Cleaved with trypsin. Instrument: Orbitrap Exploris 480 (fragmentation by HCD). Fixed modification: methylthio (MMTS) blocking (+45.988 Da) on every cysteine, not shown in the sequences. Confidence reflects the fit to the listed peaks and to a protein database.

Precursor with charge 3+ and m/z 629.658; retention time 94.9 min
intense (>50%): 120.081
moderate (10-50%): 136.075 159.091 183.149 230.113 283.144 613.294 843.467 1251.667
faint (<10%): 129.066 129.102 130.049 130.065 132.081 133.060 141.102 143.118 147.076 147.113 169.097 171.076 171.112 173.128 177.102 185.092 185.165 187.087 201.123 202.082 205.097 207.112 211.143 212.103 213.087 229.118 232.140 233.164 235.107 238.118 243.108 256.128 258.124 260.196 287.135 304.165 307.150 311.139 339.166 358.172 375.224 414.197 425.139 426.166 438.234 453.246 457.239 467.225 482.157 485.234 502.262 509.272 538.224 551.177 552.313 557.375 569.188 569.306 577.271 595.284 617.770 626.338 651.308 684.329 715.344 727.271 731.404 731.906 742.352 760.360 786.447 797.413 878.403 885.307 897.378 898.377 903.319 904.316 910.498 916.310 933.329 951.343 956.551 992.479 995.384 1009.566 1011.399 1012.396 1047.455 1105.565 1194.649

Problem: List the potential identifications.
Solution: FYDPIGGQVLLDGHDLK - secure, 99%

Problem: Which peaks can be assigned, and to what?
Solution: imm. F at 120.081 | imm. Y at 136.075 | a(2) at 283.144 | y(12) at 1251.667 | internal-PI-CO at 183.149 | y(8) at 910.498 | internal-DP at 213.087 | y(7) at 797.413 | y(6) at 684.329 | y(5) at 569.306 | internal-LD-CO at 201.123 | b(3) at 426.166 | y(9) at 1009.566 | internal-DP-CO at 185.092 | y(1)-H2O at 129.102 | y(14)(2+) M+1 at 731.906 | y(1) at 147.113 | internal-LD at 229.118 | internal-PI at 211.143 | b(2) at 311.139 | y(14)(2+) at 731.404 | y(2) at 260.196 | y(11) at 1194.649 | internal-IG at 171.112 | internal-GGQ at 243.108 | internal-PIGGQV at 552.313 | b(8) at 878.403 | internal-DGHD at 425.139 | internal-PIGGQ at 453.246 | internal-IG-CO at 143.118 | y(12)(2+) at 626.338 | y(3) at 375.224

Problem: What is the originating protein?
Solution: Uncharacterized protein (Mp_3g11830, A0AAF6AZU5), residues 461 to 477 (shared; other genes: 1).